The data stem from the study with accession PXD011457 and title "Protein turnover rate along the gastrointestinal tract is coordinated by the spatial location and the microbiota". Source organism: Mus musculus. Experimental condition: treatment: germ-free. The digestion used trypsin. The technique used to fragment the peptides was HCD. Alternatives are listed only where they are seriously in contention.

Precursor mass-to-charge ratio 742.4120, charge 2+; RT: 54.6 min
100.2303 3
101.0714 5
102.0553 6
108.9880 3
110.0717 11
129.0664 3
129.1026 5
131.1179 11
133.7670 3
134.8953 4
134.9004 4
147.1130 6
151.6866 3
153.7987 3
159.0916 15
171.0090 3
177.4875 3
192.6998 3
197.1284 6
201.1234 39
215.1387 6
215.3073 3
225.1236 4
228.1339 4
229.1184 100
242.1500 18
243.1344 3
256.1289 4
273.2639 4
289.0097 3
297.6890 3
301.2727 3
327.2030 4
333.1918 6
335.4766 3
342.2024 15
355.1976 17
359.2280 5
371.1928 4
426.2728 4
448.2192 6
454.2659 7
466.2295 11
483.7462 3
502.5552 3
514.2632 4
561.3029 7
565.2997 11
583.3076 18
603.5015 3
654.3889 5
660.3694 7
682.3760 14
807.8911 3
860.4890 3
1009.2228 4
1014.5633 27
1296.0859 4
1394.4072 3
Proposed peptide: VELQPGTVVEVWK
Match probability: 0.99
Chemical formula: C69H110N16O20; Monoisotopic mass: 1482.8082 Da; Error: +0.8 ppm; Intensity explained: 66%; Protein: Beta-hexosaminidase subunit beta (Hexb, P20060); Position in protein: 392-404; Neutral mass: 1482.809 Da; Residues whose order the peaks leave open: V1-E2, P5-G6, T7-V8, E10-V11
Peak annotations: immonium Q = 101.0714, immonium E = 102.0553, y1-H2O = 129.1026, y1 = 147.1130, immonium W = 159.0916, a2 = 201.1234, internal-EL-CO = 215.1387, internal-EL-H2O = 225.1236, b2 = 229.1184, internal-LQ = 242.1500, internal-EL = 243.1344, internal-PGT = 256.1289, y2 = 333.1918, b3 = 342.2024, internal-PGTV = 355.1976, internal-ELQ = 371.1928, internal-PGTVV = 454.2659, internal-VEVW = 514.2632, y4 = 561.3029, internal-PGTVVE = 583.3076, y5 = 660.3694, y7 = 860.4890, y9 = 1014.5633